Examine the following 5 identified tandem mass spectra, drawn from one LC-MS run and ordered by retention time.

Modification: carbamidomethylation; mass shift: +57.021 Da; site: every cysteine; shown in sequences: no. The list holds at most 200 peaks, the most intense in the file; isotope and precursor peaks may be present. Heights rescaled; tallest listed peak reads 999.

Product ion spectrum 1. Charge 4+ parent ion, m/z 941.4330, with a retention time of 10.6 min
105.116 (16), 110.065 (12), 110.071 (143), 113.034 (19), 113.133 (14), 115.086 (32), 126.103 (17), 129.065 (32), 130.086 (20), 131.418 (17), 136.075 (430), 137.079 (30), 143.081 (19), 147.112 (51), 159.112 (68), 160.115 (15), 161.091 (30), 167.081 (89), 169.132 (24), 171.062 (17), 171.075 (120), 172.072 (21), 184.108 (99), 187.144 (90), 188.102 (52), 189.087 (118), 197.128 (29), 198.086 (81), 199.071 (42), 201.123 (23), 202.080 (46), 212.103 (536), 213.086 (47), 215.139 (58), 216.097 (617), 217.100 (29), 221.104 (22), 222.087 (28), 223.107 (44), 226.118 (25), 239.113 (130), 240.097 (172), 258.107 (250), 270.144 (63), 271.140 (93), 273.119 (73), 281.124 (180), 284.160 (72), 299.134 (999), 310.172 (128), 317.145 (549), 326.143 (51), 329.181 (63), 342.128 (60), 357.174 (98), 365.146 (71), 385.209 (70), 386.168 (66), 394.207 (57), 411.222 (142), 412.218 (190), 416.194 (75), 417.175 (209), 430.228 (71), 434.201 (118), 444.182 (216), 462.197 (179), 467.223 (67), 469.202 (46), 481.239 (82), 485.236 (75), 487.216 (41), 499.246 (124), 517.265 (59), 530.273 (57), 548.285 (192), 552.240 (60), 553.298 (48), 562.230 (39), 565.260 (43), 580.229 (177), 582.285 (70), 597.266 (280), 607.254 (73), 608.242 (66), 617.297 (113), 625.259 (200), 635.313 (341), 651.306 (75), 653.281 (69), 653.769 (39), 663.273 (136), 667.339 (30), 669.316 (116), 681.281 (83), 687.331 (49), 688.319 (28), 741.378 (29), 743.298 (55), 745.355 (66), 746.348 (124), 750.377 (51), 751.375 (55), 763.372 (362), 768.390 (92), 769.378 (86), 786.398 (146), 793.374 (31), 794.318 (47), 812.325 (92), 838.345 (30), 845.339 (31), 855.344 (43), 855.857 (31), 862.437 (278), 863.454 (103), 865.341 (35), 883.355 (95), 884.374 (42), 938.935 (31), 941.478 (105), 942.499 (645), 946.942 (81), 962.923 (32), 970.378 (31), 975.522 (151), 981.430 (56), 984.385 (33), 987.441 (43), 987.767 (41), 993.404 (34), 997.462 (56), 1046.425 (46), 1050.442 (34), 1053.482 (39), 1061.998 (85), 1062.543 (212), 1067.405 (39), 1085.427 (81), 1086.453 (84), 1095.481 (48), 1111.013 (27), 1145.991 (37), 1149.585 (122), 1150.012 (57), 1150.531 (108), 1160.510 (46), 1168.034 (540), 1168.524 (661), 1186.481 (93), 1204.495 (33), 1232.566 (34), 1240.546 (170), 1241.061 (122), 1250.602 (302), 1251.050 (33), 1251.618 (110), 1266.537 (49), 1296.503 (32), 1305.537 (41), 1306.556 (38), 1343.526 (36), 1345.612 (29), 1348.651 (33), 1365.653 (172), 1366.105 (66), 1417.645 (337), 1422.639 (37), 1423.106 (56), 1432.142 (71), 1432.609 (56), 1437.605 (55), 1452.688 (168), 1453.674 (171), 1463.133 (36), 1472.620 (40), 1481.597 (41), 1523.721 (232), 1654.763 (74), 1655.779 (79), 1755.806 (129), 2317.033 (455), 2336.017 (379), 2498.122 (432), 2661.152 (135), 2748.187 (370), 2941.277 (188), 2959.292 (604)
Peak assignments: {"147.112": "y1 +K", "310.172": "y2 +Y", "411.222": "y3 +T", "548.285": "y4 +H", "635.313": "y5 +S", "763.372": "y6 +Q", "862.437": "y7 +V", "975.522": "y8 +L", "1062.543": "y9 +S", "1149.585": "y10 +S", "1365.653": "y12 +DT", "1452.688": "y13 +S", "1523.721": "y14 +A", "1654.763": "y15 +M", "1755.806": "y16 +T", "946.942": "y17 2+ +H", "997.462": "y18 2+ +T", "1061.998": "y19 2+ +E", "1168.034": "y21 2+ +PD", "2498.122": "y22 +Y", "2661.152": "y23 +Y", "2748.187": "y24 +S", "2959.292": "y26 +PN", "216.097": "b2 +TN", "317.145": "b3 +T", "430.228": "b4 +L", "517.265": "b5 +S", "130.086": "y1-NH3", "530.273": "y4-H2O", "617.297": "y5-H2O", "745.355": "y6-H2O", "746.348": "y6-NH3", "1348.651": "y12-NH3", "1053.482": "y19-NH3 2+", "2317.033": "y21-H2O", "1240.546": "y22-H2O 2+", "1366.105": "y24-NH3 2+", "1422.639": "y25-H2O 2+", "1423.106": "y25-NH3 2+", "2941.277": "y26-H2O", "198.086": "b2-H2O", "199.071": "b2-NH3", "299.134": "b3-H2O", "412.218": "b4-H2O", "499.246": "b5-H2O", "687.331": "b7-H2O", "688.319": "b7-NH3", "786.398": "b8-H2O", "188.102": "a2", "161.091": "ST-CO internal", "169.132": "VP-CO internal", "171.075": "ST-H2O internal", "184.108": "PN-CO internal", "187.144": "TL-CO internal", "189.087": "ST internal", "197.128": "VP internal", "201.123": "LS internal", "202.080": "NS internal", "212.103": "PN internal", "213.086": "PD internal", "215.139": "TL internal", "221.104": "TH-H2O internal", "239.113": "TH internal", "284.160": "SVP internal", "326.143": "SHT internal", "329.181": "NTL internal", "342.128": "PDE internal", "365.146": "NSY internal", "385.209": "TSVP internal", "462.197": "PNSY internal", "469.202": "ETHT internal", "625.259": "PNSYY internal", "681.281": "PDETHT internal", "110.071": "imm(H)", "136.075": "imm(Y)", "137.079": "imm(Y) isotope", "217.100": "b2 isotope", "1655.779": "y15 isotope"}
Plausible peptides: {"TNTLSTSVPNSYYPDETHTMASDTSSLVQSHTYK": "99%"}
Precursor neutral mass: 3761.703 Da

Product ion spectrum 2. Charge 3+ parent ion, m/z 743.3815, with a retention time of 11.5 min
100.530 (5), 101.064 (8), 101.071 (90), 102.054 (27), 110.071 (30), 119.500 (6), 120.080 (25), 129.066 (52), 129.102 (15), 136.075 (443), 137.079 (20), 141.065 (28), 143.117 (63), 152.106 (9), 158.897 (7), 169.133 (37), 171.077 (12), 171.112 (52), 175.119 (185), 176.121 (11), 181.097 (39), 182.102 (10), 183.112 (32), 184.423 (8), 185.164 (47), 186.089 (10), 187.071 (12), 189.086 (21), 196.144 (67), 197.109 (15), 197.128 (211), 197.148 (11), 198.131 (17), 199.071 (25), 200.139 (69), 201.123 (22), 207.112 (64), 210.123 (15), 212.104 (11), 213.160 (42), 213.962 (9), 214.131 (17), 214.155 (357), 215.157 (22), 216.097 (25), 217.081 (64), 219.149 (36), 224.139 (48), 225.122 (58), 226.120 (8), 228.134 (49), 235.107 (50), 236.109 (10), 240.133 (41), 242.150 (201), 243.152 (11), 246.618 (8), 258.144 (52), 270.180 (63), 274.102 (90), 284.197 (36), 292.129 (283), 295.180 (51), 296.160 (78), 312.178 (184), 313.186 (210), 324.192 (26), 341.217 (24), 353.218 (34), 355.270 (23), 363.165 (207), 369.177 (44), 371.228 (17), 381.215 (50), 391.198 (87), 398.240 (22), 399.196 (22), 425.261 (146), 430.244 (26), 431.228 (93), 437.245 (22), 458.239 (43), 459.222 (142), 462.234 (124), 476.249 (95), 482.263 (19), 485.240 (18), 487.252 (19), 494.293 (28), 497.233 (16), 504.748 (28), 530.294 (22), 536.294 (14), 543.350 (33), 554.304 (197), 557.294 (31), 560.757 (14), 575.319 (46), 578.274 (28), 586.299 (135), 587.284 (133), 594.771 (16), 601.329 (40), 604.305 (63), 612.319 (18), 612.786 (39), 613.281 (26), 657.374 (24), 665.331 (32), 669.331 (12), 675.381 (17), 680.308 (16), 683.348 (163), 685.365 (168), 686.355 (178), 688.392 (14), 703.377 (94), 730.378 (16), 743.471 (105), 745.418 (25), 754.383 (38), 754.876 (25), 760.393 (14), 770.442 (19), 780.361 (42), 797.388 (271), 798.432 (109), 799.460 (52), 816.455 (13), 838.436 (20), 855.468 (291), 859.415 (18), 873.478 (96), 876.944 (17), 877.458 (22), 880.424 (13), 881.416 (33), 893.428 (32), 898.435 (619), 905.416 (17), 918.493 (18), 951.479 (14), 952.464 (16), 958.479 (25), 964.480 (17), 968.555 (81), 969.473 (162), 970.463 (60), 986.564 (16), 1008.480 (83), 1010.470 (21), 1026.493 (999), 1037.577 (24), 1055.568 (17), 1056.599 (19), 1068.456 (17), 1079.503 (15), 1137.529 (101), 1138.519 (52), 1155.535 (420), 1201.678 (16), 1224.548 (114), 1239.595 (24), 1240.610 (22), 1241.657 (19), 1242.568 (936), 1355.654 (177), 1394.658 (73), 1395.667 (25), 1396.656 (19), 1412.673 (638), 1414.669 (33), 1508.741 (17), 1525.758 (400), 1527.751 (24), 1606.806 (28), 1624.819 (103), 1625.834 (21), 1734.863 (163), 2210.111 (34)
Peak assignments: {"175.119": "y1 +R", "312.178": "y2 +H", "425.261": "y3 +I", "554.304": "y4 +E", "683.348": "y5 +E", "797.388": "y6 +N", "399.196": "y6 2+", "898.435": "y7 +T", "969.473": "y8 +A", "485.240": "y8 2+", "1026.493": "y9 +G", "1155.535": "y10 +E", "578.274": "y10 2+", "1242.568": "y11 +S", "1355.654": "y12 +L", "1412.673": "y13 +G", "1525.758": "y14 +L", "1624.819": "y15 +V", "876.944": "y16 2+ +Q", "958.479": "y17 2+ +Y", "242.150": "b2 +QL", "313.186": "b3 +A", "476.249": "b4 +Y", "604.305": "b5 +Q", "703.377": "b6 +V", "816.455": "b7 +L", "873.478": "b8 +G", "986.564": "b9 +L", "536.294": "y4-H2O", "665.331": "y5-H2O", "780.361": "y6-NH3", "880.424": "y7-H2O", "881.416": "y7-NH3", "1008.480": "y9-H2O", "504.748": "y9-H2O 2+", "1137.529": "y10-H2O", "1138.519": "y10-NH3", "1224.548": "y11-H2O", "612.786": "y11-H2O 2+", "669.331": "y12-H2O 2+", "1394.658": "y13-H2O", "1508.741": "y14-NH3", "754.383": "y14-H2O 2+", "1606.806": "y15-H2O", "1734.863": "y16-H2O", "224.139": "b2-H2O", "225.122": "b2-NH3", "296.160": "b3-NH3", "458.239": "b4-H2O", "459.222": "b4-NH3", "586.299": "b5-H2O", "587.284": "b5-NH3", "685.365": "b6-H2O", "686.355": "b6-NH3", "855.468": "b8-H2O", "968.555": "b9-H2O", "1241.657": "b12-H2O", "101.071": "a1", "214.155": "a2", "675.381": "a6", "129.066": "GA internal", "143.117": "LG-CO internal", "171.112": "LG internal", "183.112": "LS-H2O internal", "185.164": "VL-CO internal", "187.071": "EG internal", "189.086": "SE-CO internal", "199.071": "SE-H2O internal", "200.139": "QV-CO internal", "201.123": "LS internal", "207.112": "AY-CO internal", "213.160": "VL internal", "216.097": "TN internal", "217.081": "SE internal", "228.134": "QV internal", "235.107": "AY internal", "240.133": "GLS-H2O internal", "258.144": "GLS internal", "270.180": "VLG internal", "274.102": "SEG internal", "284.197": "LGL internal", "292.129": "YQ internal", "341.217": "QVL internal", "363.165": "AYQ internal", "371.228": "LGLS internal", "391.198": "YQV internal", "398.240": "QVLG internal", "462.234": "AYQV internal", "102.054": "imm(E)", "110.071": "imm(H)", "136.075": "imm(Y)", "137.079": "imm(Y) isotope", "176.121": "y1 isotope", "215.157": "a2 isotope", "236.109": "AY internal isotope", "243.152": "b2 isotope", "1395.667": "y13-H2O isotope", "1625.834": "y15 isotope"}
Plausible peptides: {"QLAYQVLGLSEGATNEEIHR": "99%"}
Precursor neutral mass: 2227.123 Da

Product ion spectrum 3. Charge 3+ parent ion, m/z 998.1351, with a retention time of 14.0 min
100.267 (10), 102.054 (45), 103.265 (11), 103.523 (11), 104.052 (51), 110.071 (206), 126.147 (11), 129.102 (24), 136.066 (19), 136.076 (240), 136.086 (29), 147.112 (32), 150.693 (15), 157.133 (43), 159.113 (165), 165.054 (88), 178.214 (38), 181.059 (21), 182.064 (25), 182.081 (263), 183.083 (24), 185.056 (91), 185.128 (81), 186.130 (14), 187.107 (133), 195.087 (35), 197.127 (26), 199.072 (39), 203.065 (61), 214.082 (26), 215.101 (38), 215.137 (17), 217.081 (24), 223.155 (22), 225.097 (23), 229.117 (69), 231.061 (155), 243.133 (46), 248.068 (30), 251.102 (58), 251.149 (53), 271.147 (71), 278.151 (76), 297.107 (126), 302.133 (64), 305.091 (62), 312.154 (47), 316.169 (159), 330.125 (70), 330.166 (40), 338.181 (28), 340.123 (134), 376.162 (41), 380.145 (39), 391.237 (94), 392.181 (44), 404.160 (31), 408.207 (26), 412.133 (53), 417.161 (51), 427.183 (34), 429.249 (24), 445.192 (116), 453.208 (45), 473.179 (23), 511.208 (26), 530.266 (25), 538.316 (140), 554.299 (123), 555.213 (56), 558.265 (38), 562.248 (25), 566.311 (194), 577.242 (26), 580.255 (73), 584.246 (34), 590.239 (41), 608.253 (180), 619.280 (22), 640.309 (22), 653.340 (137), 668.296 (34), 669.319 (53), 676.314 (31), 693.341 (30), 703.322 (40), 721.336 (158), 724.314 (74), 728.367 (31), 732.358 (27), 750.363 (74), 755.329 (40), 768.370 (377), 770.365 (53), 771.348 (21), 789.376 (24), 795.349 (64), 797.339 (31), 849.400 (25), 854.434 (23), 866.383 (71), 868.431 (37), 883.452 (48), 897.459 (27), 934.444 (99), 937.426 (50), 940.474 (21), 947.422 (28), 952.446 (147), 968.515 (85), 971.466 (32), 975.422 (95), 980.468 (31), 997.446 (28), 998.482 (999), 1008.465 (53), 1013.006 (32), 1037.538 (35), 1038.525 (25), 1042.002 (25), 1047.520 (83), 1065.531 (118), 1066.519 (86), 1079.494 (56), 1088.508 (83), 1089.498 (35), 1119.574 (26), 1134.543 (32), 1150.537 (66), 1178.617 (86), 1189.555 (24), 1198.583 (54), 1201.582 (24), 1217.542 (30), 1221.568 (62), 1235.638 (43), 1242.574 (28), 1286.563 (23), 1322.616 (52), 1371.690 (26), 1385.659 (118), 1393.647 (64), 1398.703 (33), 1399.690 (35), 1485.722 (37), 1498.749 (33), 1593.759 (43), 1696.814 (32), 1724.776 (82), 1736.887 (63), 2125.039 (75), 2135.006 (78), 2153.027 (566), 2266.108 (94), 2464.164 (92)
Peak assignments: {"182.081": "y1 +Y", "297.107": "y2 +D", "412.133": "y3 +D", "511.208": "y4 +V", "185.128": "b2 +AL", "316.169": "b3 +M", "429.249": "b4 +L", "566.311": "b5 +H", "653.340": "b6 +S", "768.370": "b7 +D", "952.446": "b9 +PS", "1065.531": "b10 +I", "1178.617": "b11 +L", "1235.638": "b12 +G", "1398.703": "b13 +Y", "1485.722": "b14 +S", "868.431": "b16 2+ +LH", "940.474": "b18 2+ +GS", "2153.027": "b21 +SGE", "2266.108": "b22 +I", "750.363": "b7-H2O", "934.444": "b9-H2O", "1047.520": "b10-H2O", "2135.006": "b21-H2O", "2464.164": "b24-H2O", "157.133": "a2", "538.316": "a5", "1037.538": "a10", "2125.039": "a21", "159.113": "SV-CO internal", "185.056": "SD-H2O internal", "187.107": "SV internal", "195.087": "HG internal", "199.072": "ES-H2O internal", "203.065": "SD internal", "215.101": "VD internal", "215.137": "EI-CO internal", "217.081": "ES internal", "223.155": "LH-CO internal", "225.097": "HS internal", "231.061": "DD internal", "243.133": "EI internal", "251.102": "YS internal", "251.149": "LH internal", "302.133": "SVD internal", "312.154": "IES-H2O internal", "330.125": "VDD internal", "330.166": "IES internal", "338.181": "LHS internal", "340.123": "HSD internal", "417.161": "SVDD internal", "453.208": "LHSD internal", "102.054": "imm(E)", "104.052": "imm(M)", "110.071": "imm(H)", "136.076": "imm(Y)", "183.083": "y1 isotope", "186.130": "b2 isotope"}
Plausible peptides: {"ALMLHSDPSILGYSLHGSSGEIESVDDY": "99%"}
Precursor neutral mass: 2991.383 Da

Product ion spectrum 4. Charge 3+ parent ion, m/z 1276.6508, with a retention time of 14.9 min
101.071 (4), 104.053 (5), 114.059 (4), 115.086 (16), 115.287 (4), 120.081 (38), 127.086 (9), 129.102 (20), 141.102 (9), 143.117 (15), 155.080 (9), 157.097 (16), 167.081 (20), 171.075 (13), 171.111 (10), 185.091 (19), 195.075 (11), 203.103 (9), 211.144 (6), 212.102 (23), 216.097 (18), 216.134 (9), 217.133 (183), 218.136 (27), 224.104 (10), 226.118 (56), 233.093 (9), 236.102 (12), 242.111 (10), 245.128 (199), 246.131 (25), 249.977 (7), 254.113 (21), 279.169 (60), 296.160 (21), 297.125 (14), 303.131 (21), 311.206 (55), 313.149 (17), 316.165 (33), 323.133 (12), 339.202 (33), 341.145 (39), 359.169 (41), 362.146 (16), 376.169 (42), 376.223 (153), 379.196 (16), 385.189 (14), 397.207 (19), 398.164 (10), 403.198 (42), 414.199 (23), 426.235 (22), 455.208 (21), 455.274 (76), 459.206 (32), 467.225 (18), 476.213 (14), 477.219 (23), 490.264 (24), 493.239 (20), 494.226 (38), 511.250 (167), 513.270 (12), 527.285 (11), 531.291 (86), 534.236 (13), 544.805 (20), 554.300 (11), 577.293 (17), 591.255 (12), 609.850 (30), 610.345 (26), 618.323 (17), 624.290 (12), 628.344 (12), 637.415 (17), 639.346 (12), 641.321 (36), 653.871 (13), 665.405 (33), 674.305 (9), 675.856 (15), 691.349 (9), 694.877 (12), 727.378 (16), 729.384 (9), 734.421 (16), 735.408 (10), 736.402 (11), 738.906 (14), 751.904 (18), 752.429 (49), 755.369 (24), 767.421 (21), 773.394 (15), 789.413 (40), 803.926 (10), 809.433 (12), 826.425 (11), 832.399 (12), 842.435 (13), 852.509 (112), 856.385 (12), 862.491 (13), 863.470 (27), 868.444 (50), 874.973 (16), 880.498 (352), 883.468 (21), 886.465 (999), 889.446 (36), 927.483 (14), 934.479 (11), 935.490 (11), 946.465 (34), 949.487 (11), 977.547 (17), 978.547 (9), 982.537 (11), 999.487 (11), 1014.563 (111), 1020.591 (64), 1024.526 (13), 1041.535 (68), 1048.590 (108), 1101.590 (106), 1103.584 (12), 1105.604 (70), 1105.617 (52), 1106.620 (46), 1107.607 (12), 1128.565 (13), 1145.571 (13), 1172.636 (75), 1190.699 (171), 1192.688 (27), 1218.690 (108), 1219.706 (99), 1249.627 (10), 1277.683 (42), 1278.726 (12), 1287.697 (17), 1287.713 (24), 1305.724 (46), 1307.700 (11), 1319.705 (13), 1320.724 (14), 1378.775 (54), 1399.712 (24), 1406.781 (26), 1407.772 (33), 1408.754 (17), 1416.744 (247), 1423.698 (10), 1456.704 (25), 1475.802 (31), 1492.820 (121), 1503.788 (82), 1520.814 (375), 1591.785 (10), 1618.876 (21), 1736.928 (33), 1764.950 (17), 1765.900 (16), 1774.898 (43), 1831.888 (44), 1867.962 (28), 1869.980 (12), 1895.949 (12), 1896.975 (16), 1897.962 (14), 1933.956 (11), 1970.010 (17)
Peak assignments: {"279.169": "y2 +FL", "376.223": "y3 +P", "490.264": "y4 +N", "789.413": "y7 +PTT", "886.465": "y8 +P", "1014.563": "y9 +K", "1101.590": "y10 +S", "1172.636": "y11 +A", "1319.705": "y12 +F", "1416.744": "y13 +P", "1503.788": "y14 +S", "1774.898": "y17 +PSS", "1831.888": "y18 +G", "171.111": "b2 +LG", "455.274": "b4 +QR", "665.405": "b6 +PL", "752.429": "b7 +S", "880.498": "b8 +Q", "977.547": "b9 +P", "1048.590": "b10 +A", "1105.617": "b11 +G", "1218.690": "b12 +I", "609.850": "b12 2+", "1305.724": "b13 +S", "1406.781": "b14 +T", "1520.814": "b15 +N", "809.433": "b16 2+ +P", "1764.950": "b17 +F", "1895.949": "b18 +M", "868.444": "y8-H2O", "1399.712": "y13-NH3", "1145.571": "y22-H2O 2+", "734.421": "b7-H2O", "735.408": "b7-NH3", "862.491": "b8-H2O", "863.470": "b8-NH3", "544.805": "b11-NH3 2+", "1287.713": "b13-H2O", "694.877": "b14-H2O 2+", "751.904": "b15-H2O 2+", "143.117": "a2", "637.415": "a6", "852.509": "a8", "1020.591": "a10", "1190.699": "a12", "1378.775": "a14", "1492.820": "a15", "127.086": "GP-CO internal", "155.080": "GP internal", "157.097": "PS-CO internal", "167.081": "PS-H2O internal", "185.091": "PS internal", "203.103": "TT internal", "211.144": "PL internal", "212.102": "NP internal", "216.097": "SQ internal", "216.134": "SK internal", "217.133": "PF-CO internal", "224.104": "GPS-H2O internal", "226.118": "QP internal", "233.093": "MT internal", "242.111": "GPS internal", "245.128": "PF internal", "296.160": "PPT internal", "303.131": "STN internal", "313.149": "SQP internal", "316.165": "PFA internal", "339.202": "PAGI internal", "359.169": "NPF internal", "376.169": "PFM internal", "397.207": "PPTT internal", "403.198": "SPFA internal", "414.199": "PTTN internal", "426.235": "PLSQ internal", "477.219": "PFMT internal", "511.250": "PPTTN internal", "527.285": "PAGIST internal", "531.291": "PFASK internal", "534.236": "PFMTG internal", "628.344": "PFASKP internal", "101.071": "imm(Q)", "104.053": "imm(M)", "120.081": "imm(F)", "218.136": "PF-CO internal isotope", "246.131": "PF internal isotope", "978.547": "b9 isotope", "1106.620": "b11 isotope"}
Plausible peptides: {"LGQRPLSQPAGISTNPFMTGPSSSPFASKPPTTNPFL": "99%"}
Precursor neutral mass: 3826.931 Da

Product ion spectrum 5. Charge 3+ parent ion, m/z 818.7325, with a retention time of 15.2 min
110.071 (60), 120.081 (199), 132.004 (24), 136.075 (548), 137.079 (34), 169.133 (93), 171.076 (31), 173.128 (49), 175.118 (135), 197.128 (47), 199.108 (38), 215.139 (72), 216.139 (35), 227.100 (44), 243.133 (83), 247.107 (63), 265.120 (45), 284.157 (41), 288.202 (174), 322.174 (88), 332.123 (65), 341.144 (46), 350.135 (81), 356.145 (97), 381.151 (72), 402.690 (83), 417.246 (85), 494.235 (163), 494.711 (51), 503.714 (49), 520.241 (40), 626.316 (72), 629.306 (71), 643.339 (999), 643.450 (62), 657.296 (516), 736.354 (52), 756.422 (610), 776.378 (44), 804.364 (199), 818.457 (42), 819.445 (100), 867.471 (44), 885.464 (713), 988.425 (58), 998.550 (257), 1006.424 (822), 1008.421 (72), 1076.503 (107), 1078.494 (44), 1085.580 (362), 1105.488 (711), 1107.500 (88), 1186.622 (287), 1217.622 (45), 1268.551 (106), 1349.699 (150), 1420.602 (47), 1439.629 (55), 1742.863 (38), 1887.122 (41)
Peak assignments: {"175.118": "y1 +R", "288.202": "y2 +I", "417.246": "y3 +E", "643.339": "y5 +PE", "322.174": "y5 2+", "756.422": "y6 +L", "885.464": "y7 +E", "998.550": "y8 +L", "1085.580": "y9 +S", "1186.622": "y10 +T", "1349.699": "y11 +Y", "381.151": "b4", "494.235": "b5 +L", "657.296": "b6 +Y", "804.364": "b7 +F", "402.690": "b7 2+", "1006.424": "b9 +SD", "503.714": "b9 2+", "1105.488": "b10 +V", "1268.551": "b11 +Y", "626.316": "y5-NH3", "494.711": "b9-H2O 2+", "629.306": "a6", "199.108": "PE-CO internal", "215.139": "EL-CO internal", "227.100": "PE internal", "243.133": "EL internal", "247.107": "YT-H2O internal", "265.120": "YT internal", "332.123": "FSD-H2O internal", "350.135": "FSD internal", "356.145": "PEE internal", "110.071": "imm(H)", "120.081": "imm(F)", "136.075": "imm(Y)", "137.079": "imm(Y) isotope"}
Plausible peptides: {"HGGELYFSDVYTSLELPEEIR": "99%"}
Precursor neutral mass: 2453.176 Da

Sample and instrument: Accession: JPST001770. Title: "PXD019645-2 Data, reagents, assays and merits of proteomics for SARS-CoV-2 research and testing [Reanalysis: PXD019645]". The sample was digested using trypsin. Source instrument: Orbitrap Fusion Lumos.